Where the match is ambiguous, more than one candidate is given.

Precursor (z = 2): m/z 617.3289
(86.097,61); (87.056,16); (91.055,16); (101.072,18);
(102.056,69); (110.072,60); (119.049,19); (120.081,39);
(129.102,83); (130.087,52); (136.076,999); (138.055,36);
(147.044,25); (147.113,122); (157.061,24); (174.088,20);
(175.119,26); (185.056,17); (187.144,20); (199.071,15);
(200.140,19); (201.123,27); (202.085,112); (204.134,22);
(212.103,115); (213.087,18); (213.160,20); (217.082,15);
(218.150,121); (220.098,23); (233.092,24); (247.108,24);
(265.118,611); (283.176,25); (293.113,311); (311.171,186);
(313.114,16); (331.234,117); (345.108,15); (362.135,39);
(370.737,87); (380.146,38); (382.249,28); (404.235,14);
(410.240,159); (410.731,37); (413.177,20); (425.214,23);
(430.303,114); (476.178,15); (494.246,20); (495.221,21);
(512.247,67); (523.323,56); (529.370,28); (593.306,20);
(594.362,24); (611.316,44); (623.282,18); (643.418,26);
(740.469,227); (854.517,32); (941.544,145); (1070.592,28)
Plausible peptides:
  YESNPNVVIAK (confidence 0.99)
Modifications: none
Chemical formula: C55H88N14O18
Theoretical neutral mass: 1232.6401 Da
Precursor error: +2.5 ppm
Explained intensity: 82%
Backbone bonds with an ion: 10 of 10
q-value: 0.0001
Order not fixed by the main ion series: none
Identified fragments: 147.113 (y1); 218.150 (y2); 331.234 (y3); 430.303 (y4); 529.370 (y5); 643.418 (y6); 740.469 (y7); 370.737 (y7^2); 854.517 (y8); 941.544 (y9); 1070.592 (y10); 293.113 (b2); 380.146 (b3); 129.102 (y1-H2O); 130.087 (y1-NH3); 200.140 (y2-H2O); 201.123 (y2-NH3); 362.135 (b3-H2O); 476.178 (b4-H2O); 265.118 (a2); 199.071 (int ES-H2O); 212.103 (int NP); 213.160 (int VI); 217.082 (int ES); 311.171 (int PNV); 410.240 (int PNVV); 413.177 (int SNPN); 425.214 (int NPNV); 523.323 (int PNVVI); 594.362 (int PNVVIA); 86.097 (imm L/I); 87.056 (imm N); 102.056 (imm E); 136.076 (imm Y)

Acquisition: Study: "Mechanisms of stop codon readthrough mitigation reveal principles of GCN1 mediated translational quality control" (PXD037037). Species in the dataset: Caenorhabditis elegans and Homo sapiens. Proteins were digested with trypsin. The measurements used Q Exactive HF as the mass spectrometer and HCD for fragmentation.